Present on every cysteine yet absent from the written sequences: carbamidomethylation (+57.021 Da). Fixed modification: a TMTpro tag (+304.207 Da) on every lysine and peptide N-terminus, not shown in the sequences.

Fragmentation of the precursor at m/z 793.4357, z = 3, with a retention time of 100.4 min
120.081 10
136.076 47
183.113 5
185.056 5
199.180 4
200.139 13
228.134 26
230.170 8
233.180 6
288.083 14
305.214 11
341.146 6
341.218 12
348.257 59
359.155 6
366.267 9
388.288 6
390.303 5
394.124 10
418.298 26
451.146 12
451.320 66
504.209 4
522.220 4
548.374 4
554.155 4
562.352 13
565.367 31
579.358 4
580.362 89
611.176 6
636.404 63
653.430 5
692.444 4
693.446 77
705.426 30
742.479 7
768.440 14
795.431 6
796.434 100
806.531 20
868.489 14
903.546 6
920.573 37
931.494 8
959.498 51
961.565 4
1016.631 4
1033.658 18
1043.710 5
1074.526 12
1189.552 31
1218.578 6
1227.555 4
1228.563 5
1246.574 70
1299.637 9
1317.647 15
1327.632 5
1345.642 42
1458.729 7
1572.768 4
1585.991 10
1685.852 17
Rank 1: LFACYN[Deamidated]DGVINLLEK (99%)
Mods: deamidation on N6
Molecular formula: C96[13C]14H174N20[15N]4O31S
Monoisotopic mass: 2377.2849 Da
Source protein: Clathrin coat assembly protein AP180 (Snap91, Q05140)
Residues: 207-221
Order not shown by the fragments: none
Identified fragments: 120.081 imm(F), 136.076 imm(Y), 200.139 internal IN-CO, 228.134 internal IN, 288.083 internal N[Deamidated]DG, 305.214 tag ion, 341.218 internal INL, 390.303 a1, 394.124 internal YN[Deamidated]D, 418.298 b1, 451.146 internal YN[Deamidated]DG, 451.320 y1, 554.155 internal CYN[Deamidated]D, 562.352 y2-H2O, 565.367 b2, 580.362 y2, 636.404 b3, 693.446 y3, 768.440 a4, 796.434 b4, 806.531 y4, 903.546 y5-NH3, 920.573 y5, 959.498 b5, 1016.631 y6-NH3, 1033.658 y6, 1074.526 b6, 1189.552 b7, 1218.578 a8, 1228.563 b8-H2O, 1246.574 b8, 1317.647 a9, 1327.632 b9-H2O, 1345.642 b9, 1458.729 b10, 1572.768 b11, 1685.852 b12

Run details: Biological source: Rattus norvegicus. Digestion was done with trypsin. Run on Q Exactive HF.